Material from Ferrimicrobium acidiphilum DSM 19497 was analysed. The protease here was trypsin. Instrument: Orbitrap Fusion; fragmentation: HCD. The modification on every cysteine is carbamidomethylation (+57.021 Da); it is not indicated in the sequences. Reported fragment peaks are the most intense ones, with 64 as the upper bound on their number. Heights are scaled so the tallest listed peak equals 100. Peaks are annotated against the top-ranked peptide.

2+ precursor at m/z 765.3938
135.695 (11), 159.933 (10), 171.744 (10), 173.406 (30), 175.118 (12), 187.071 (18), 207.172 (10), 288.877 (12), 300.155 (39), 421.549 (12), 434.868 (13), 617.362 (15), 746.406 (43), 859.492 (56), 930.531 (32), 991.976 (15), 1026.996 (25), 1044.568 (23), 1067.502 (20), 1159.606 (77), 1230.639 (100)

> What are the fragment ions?
175.118 y(1) +R, 617.362 y(5), 746.406 y(6) +Q[+0.9840], 859.492 y(7) +L, 930.531 y(8) +A, 1044.568 y(9) +N, 1159.606 y(10) +D, 1230.639 y(11) +A, 187.071 b(2) +DA, 300.155 b(3) +I

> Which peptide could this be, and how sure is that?
DAIADNALQ[+0.9840]Q[+0.9840]VLTR
Estimated confidence: 0.99

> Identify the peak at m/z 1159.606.
m/z 1159.606: y(10), the last 10 residues (DNALQQVLTR), charge 1+.

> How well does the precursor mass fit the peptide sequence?
With a calculated m/z of 765.3939, the error comes to -0.2 ppm.

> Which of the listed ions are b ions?
b2 and b3.

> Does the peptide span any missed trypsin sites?
None were missed.